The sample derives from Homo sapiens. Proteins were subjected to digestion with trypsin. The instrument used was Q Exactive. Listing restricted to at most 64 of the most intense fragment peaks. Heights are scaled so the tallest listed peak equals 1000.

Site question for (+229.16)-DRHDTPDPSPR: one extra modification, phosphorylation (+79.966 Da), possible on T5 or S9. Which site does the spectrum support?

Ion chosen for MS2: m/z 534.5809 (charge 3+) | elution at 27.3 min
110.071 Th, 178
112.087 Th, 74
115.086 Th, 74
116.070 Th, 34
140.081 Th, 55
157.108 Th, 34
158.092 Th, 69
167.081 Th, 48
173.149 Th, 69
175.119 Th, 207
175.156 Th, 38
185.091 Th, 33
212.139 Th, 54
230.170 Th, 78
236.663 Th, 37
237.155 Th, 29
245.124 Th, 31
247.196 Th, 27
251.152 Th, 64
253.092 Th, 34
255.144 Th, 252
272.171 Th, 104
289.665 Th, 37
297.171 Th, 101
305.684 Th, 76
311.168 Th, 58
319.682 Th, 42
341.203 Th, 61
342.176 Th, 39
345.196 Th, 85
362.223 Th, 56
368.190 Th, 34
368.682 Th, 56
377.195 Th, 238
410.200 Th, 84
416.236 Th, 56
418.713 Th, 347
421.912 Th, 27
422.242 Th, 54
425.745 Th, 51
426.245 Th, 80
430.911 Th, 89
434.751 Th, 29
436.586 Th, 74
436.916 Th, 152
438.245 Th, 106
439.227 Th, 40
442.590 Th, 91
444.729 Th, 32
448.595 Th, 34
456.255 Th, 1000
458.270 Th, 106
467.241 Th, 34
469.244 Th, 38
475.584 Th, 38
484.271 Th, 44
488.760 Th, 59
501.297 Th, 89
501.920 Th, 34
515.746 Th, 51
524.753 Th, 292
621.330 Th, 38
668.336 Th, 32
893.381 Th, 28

Agreement with y4 at 456.255 and y6 at 668.336 is found for T5 but not for S9. T5 bears the modification, and the peptide is (+229.16)-DRHDT(+79.97)PDPSPR.

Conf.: 0.99
Matched peaks: imm(H) = 110.071 | imm(R-NH3) = 112.087 | y1-H2O = 157.108 | y1-NH3 = 158.092 | PS-H2O internal = 167.081 | y1 = 175.119 | PS internal = 185.091 | whole tag = 230.170 | b2 2+ = 251.152 | HD internal = 253.092 | y2-NH3 = 255.144 | y2 = 272.171 | b3-NH3 2+ = 311.168 | b3 2+ = 319.682 | y3-NH3 = 342.176 | b1 = 345.196 | b4-H2O 2+ = 368.190 | b4-NH3 2+ = 368.682 | b4 2+ = 377.195 | b5-H3PO4 2+ = 418.713 | y4-H2O = 438.245 | y4-NH3 = 439.227 | y4 = 456.255 | b6-H3PO4 2+ = 467.241 | b2-NH3 = 484.271 | b2 = 501.297 | prec-H3PO4 3+ = 501.920 | b7-H3PO4 2+ = 524.753 | b3-NH3 = 621.330 | y6 = 668.336